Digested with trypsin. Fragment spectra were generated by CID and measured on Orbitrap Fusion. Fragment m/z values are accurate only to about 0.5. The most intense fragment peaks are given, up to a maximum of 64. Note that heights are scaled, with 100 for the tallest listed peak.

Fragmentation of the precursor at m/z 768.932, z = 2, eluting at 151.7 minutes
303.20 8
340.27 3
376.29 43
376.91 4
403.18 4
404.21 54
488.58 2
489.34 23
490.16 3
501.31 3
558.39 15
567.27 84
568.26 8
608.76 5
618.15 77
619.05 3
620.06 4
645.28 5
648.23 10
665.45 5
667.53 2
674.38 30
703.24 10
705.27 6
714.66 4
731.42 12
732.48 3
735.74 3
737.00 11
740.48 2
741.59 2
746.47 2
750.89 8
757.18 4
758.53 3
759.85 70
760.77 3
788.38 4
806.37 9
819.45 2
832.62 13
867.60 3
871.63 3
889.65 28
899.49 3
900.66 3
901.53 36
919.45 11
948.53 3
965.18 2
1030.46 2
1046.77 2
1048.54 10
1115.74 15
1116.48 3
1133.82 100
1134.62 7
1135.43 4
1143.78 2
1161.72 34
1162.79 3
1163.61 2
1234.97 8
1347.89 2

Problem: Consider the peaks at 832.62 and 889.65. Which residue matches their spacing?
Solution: The residue mass of glycine (G) is 57.02, which matches the gap of 57.03.

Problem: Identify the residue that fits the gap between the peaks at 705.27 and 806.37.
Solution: The interval measures 101.10 and matches threonine (T), residue mass 101.05.

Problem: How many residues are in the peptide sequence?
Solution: Peptide length = 11 residues.

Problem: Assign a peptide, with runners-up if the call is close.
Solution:
- (+42.01)-M(+15.99)ITPFGTIEIK(+229.16) 0.99

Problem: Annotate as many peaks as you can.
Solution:
* 303.20 = b2
* 376.29 = y1 or a3
* 404.21 = b3
* 489.34 = y2
* 490.16 = y2 M+1
* 501.31 = b4
* 558.39 = y8-H2O++
* 567.27 = y8++
* 618.15 = y9++ or y3
* 648.23 = b5
* 674.38 = y10++
* 705.27 = b6
* 731.42 = y4
* 732.48 = y4 M+1
* 759.85 = parent-H2O++
* 788.38 = b7-H2O
* 806.37 = b7
* 832.62 = y5
* 871.63 = y6-H2O
* 889.65 = y6
* 901.53 = b8-H2O
* 919.45 = b8
* 1030.46 = b9-H2O
* 1048.54 = b9
* 1115.74 = y8-H2O
* 1133.82 = y8
* 1134.62 = y8 M+1
* 1161.72 = b10
* 1162.79 = b10 M+1
* 1347.89 = y10

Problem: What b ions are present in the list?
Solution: b2, b3, b4, b5, b6, b7, b8, b9 and b10.